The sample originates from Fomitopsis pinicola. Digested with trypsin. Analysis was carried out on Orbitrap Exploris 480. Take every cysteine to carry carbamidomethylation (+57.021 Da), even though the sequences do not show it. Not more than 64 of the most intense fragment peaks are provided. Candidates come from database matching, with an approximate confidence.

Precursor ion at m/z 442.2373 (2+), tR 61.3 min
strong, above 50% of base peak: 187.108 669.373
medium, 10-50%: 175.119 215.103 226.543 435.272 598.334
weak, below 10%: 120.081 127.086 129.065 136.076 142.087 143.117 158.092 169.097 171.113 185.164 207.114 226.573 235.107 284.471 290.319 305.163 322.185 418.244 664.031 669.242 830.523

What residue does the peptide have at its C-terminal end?
Arginine (R)

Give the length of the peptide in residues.
The peptide has 7 residues.

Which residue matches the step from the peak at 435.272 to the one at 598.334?
The residue mass of tyrosine (Y) is 163.063, which matches the gap of 163.062.

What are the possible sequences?
DVAYIFR, probability 99%

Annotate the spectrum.
175.119: y1 +R
322.185: y2 +F
435.272: y3 +I
598.334: y4 +Y
669.373: y5 +A
215.103: b2 +DV
158.092: y1-NH3
305.163: y2-NH3
418.244: y3-NH3
187.108: a2
143.117: internal-VA-CO
171.113: internal-VA
207.114: internal-AY-CO
235.107: internal-AY
120.081: imm(F)
136.076: imm(Y)

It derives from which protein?
Squalene synthase (DAEQUDRAFT_669758, A0A165QBG7, Daedalea quercina), residues 361 to 367 (not unique: other genes encoding it, 1).

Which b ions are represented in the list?
b2.

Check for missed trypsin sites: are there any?
Zero.

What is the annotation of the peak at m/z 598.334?
Peak at m/z 598.334, assigned y4: the last 4 residues (YIFR), charge 1+.